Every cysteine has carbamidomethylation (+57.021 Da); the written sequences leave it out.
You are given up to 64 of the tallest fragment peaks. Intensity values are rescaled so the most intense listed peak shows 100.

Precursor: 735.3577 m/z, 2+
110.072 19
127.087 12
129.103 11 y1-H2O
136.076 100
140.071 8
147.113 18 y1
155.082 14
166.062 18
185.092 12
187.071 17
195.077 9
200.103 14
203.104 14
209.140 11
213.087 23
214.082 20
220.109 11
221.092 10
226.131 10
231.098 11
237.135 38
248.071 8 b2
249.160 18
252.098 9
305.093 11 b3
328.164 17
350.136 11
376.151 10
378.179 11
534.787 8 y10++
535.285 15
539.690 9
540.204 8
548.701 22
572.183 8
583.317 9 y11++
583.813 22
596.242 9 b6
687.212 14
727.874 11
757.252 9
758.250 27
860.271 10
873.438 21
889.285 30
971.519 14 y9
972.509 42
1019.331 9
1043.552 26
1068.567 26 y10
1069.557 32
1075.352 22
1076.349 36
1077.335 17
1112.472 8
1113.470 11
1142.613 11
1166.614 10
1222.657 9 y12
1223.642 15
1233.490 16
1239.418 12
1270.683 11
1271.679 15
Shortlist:
1) SCGPPPQLSNGEVK (confidence 90%)
Modifications: only the fixed ones | Elemental formula: C61H100N18O22S | Theoretical neutral mass: 1468.6980 Da | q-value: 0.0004 | Neutral mass: 1468.701 Da | Residues whose order the peaks leave open: S1-C2, Q7-V13
Apparently also in the isolation window: AQQVAVQEQEIAR, 2+, precursor 735.39. Ions: b2 200.103, b3 328.164, y8 972.509, y9 1043.552, y10 1142.613, y11 1270.683

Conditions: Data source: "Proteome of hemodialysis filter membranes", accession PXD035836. The sample derives from Homo sapiens. Sample details: material: hemodialysis membrane eluate; clinical group: end stage renal disease; treatment: hemodialysis; extract: chaotropic buffer elution; time: day 5; method: Orbitrap Exploris 480 with FAIMS. Cleaved with trypsin. Frag. method: HCD.